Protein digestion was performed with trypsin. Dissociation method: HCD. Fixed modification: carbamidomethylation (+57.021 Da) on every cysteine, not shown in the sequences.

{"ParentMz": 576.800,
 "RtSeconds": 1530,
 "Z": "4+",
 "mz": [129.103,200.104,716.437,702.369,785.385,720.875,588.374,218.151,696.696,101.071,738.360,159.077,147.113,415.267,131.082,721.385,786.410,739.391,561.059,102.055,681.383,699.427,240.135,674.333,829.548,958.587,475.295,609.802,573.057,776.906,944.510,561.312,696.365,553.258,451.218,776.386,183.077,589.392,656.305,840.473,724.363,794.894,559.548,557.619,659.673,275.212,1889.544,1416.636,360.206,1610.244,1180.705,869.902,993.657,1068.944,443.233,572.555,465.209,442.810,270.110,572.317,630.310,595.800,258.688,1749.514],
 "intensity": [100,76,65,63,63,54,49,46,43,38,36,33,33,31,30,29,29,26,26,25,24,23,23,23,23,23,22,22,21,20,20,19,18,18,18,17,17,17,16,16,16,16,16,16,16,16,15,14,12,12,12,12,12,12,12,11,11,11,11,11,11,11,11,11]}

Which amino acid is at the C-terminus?
K, that is, lysine.

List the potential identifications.
AQKDEEKM[Oxidation]EIQEIQLKEAK
ID confidence: 0.99

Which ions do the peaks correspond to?
mz,ion
101.071,Q immonium
102.055,E immonium
129.103,y1-H2O
147.113,y1
183.077,b2-NH3
200.104,b2
218.151,y2
415.267,y7^2+
443.233,b4
475.295,y4
553.258,b9^2+
572.555,p-NH3^4+
588.374,y5
609.802,b10^2+
659.673,y16^3+
696.365,b17^3+
696.696,b17^3+ iso1
702.369,y17^3+
716.437,y6
794.894,b13^2+

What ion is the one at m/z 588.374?
The ion y5 gives the peak at m/z 588.374; it corresponds to the last 5 residues (LKEAK), charge 1+.

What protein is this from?
Tropomyosin alpha-1 chain (TPM1, P09493), residues 134 to 152.

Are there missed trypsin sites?
3: after K3, K7 and K16.

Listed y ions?
y1, y2, y4, y5, y6, y7, y16 and y17.